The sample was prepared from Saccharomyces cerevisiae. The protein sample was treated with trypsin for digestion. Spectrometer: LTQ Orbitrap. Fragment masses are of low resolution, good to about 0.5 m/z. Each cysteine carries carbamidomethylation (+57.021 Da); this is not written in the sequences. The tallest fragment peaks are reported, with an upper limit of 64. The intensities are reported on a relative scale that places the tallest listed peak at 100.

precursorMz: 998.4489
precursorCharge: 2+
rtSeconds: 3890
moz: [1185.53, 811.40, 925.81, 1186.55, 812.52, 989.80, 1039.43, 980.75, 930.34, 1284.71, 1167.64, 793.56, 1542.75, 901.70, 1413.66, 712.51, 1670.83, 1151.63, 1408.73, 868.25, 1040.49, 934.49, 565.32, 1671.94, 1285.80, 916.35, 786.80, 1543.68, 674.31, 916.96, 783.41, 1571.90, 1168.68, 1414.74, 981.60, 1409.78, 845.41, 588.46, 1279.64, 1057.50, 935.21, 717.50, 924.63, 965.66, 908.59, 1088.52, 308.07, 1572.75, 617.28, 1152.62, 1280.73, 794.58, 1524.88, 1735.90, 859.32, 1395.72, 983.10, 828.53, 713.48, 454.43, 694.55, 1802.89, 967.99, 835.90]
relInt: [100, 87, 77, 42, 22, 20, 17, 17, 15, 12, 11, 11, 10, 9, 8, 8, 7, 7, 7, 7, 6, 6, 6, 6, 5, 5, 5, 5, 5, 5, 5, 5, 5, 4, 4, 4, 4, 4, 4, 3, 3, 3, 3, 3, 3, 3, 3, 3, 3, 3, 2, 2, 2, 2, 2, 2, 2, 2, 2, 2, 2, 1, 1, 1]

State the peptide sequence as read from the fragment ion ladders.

Since the precursor at m/z 998.4489 has charge 2+, its neutral mass is 1994.883 Da.

y series, C-terminal end first, starting from the mass of water plus a proton (19.018):
y? 588.46: +569.44 = an unassigned stretch
y? 717.50: +129.04 = E
y? 845.41: +127.91 = K/Q
y? 1088.52: +243.11 = a gap that could be D + K/Q, or E + N, or G + W, or R + S
y? 1185.53: +97.01 = P
y? 1284.71: +99.18 = V
y? 1413.66: +128.95 = E
y? 1542.75: +129.09 = E
y? 1670.83: +128.08 = K/Q
Between the last y ion and the whole peptide (MH+): 325.06 = an unassigned stretch

With a proton (1.007) as the starting point, the b ladder from the N-terminus reads:
b? 712.51: +711.50 = an unassigned stretch
b? 811.40: +98.89 = V
b? 908.59: +97.19 = P
b? 965.66: +57.07 = G
b? 1151.63: +185.97 = W
b? 1279.64: +128.01 = K/Q
b? 1408.73: +129.09 = E
b? 1571.90: +163.17 = Y
From the last b ion to the whole peptide (MH+, less water): 405.98 = an unassigned stretch

Combined: {325.06}(K/Q)EEVPGW(K/Q)EY{405.98}. These steps give only the mass of each gap.

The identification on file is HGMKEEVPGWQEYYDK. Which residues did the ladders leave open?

HGM weighs 325.121, for the gap of 325.06.
YDK weighs 406.185, for the gap of 405.98.
Total: 1994.883 Da calculated, 1994.883 Da from the precursor.

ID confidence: very strong
Peak annotations:
308.07  b3-H2O
565.32  b5-H2O
588.46  y4
712.51  b6
713.48  b6 isotope
717.50  y5
783.41  a7
793.56  b7-H2O
794.58  b7-H2O isotope
811.40  b7
812.52  b7 isotope
845.41  y6
901.70  y14^2
908.59  b8
925.81  b15^2
930.34  y15^2
965.66  b9
989.80  precursor-H2O^2
1088.52  y8
1151.63  b10
1152.62  b10 isotope
1167.64  y9-H2O
1168.68  y9-H2O isotope
1185.53  y9
1186.55  y9 isotope
1279.64  b11
1280.73  b11 isotope
1284.71  y10
1285.80  y10 isotope
1395.72  y11-H2O
1408.73  b12
1409.78  b12 isotope
1413.66  y11
1414.74  y11 isotope
1542.75  y12
1543.68  y12 isotope
1571.90  b13
1572.75  b13 isotope
1670.83  y13
1671.94  y13 isotope